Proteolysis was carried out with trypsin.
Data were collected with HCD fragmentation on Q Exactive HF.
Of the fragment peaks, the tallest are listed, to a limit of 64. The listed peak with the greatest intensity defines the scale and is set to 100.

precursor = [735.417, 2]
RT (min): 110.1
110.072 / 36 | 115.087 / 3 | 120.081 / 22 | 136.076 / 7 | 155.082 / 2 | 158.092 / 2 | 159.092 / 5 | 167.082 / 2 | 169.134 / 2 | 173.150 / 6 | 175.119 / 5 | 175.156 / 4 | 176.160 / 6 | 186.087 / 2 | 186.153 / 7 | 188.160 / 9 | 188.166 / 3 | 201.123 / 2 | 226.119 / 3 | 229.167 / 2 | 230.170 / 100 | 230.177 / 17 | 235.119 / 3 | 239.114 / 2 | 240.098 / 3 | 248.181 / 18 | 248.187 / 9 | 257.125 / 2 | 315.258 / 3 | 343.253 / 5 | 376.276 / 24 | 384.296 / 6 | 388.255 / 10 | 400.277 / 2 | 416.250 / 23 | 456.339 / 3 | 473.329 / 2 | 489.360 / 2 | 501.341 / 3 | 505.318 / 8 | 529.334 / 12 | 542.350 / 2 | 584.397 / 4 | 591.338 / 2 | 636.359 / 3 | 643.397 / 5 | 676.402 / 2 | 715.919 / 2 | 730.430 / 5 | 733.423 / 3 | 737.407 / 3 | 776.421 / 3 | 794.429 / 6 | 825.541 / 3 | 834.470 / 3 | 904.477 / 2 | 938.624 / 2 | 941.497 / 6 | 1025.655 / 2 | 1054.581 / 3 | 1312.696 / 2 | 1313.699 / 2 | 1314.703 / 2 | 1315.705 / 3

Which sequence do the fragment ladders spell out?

The neutral mass calculated from the precursor m/z 735.417 and charge 2+ is 1468.819 Da.

Here is the y series, read from the C-terminus and starting from water plus a proton (19.018):
y1 376.276: +357.258 = K(+229.16)
y2 505.318: +129.042 = E
y3 636.359: +131.041 = M
y4 737.407: +101.048 = T
y5 794.429: +57.022 = G
y6 941.497: +147.068 = F
y7 1054.581: +113.084 = L/I
From the last y ion to the intact peptide (MH+): 415.25 = W with the terminal +229.16

Start at 1.007 (a proton) and follow the b series from the N-terminus:
b1 416.250: +415.243 = W with the terminal +229.16
b2 529.334: +113.084 = L/I
b3 676.402: +147.068 = F
b4 733.423: +57.021 = G
b5 834.470: +101.047 = T
MH+ - H2O - last b ion: 617.35 = an unresolved gap

Match = [+229.1629]-WLFGTMEK[+229.1629], mass (calc.) = 1468.815 Da. Note that the steps do not separate L from I.

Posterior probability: 0.99
Peaks accounted for: 376.276 y1, 505.318 y2, 636.359 y3, 737.407 y4, 794.429 y5, 941.497 y6, 1054.581 y7, 416.250 b1, 529.334 b2, 676.402 b3, 733.423 b4, 834.470 b5, 776.421 y5-H2O, 388.255 a1, 501.341 a2, 120.081 imm(F), 159.092 imm(W), 230.170 tag ion